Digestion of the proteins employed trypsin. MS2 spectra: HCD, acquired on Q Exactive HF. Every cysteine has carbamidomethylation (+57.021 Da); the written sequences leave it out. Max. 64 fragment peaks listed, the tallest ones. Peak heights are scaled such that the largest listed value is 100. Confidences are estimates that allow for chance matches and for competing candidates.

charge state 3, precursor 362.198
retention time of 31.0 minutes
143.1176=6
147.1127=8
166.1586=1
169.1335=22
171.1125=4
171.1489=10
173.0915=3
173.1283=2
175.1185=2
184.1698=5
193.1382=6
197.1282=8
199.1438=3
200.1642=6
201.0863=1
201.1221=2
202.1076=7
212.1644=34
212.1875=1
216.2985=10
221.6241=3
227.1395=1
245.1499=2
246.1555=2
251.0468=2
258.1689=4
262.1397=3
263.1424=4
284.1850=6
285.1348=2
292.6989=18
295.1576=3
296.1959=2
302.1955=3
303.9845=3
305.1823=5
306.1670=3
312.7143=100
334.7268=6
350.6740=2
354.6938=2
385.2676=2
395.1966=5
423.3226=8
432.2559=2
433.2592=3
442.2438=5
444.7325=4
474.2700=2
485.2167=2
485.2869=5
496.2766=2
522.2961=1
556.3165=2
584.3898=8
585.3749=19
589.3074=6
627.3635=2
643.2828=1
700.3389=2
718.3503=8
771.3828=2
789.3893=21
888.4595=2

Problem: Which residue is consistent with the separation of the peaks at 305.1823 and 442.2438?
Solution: The step is 137.0615; histidine (H) has residue mass 137.0589 and matches it.

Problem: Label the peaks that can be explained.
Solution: y1 at 147.11 | y3 at 305.18 | y4 at 442.24 | y4++ at 221.62 | y5 at 589.31 | y5++ at 295.16 | y6 at 718.35 | y7 at 789.39 | y7++ at 395.20 | y8 at 888.46 | y8++ at 444.73 | b2 at 197.13 | b3 at 296.20 | b5 at 496.28 | y6-H2O at 700.34 | y6-H2O++ at 350.67 | y7-H2O at 771.38 | a2 at 169.13 | AEFH internal at 485.22

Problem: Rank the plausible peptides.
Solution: PVVAEFHGTK
Confidence: near certain, 99%

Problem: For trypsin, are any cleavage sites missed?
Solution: Missed cleavages: none.